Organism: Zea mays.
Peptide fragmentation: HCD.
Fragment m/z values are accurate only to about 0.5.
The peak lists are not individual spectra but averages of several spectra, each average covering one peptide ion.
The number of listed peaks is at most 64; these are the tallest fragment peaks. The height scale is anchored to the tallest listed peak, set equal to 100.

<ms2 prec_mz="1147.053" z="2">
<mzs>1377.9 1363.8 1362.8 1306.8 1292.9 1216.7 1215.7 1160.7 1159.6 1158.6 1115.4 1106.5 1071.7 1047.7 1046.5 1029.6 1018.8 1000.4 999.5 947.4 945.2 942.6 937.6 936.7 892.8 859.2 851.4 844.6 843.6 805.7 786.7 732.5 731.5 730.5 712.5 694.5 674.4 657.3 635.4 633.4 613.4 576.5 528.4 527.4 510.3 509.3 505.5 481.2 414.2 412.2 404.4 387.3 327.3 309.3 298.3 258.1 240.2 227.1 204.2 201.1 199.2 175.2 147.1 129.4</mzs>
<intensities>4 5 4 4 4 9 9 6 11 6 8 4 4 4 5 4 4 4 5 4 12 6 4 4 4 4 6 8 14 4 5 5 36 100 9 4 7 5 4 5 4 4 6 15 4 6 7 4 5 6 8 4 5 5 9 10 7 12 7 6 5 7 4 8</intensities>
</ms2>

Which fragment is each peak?
ion	m/z
y1	147.1
y2	204.2
y4	404.4
y5	505.5
y6	576.5
y7	633.4
y8	730.5
y9	843.6
y10	942.6
y11	1071.7
y12	1158.6
y13	1215.7
y14	1362.8
y19++	945.2
b2	258.1
y8-H2O	712.5
y11-H2O++	527.4
b2-H2O	240.2
b5-H2O	613.4
a6	674.4
y8 isotope	731.5
y9 isotope	844.6
y13 isotope	1216.7

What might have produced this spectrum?
EQFPEANDFGSEVIPGATSIGK 0.99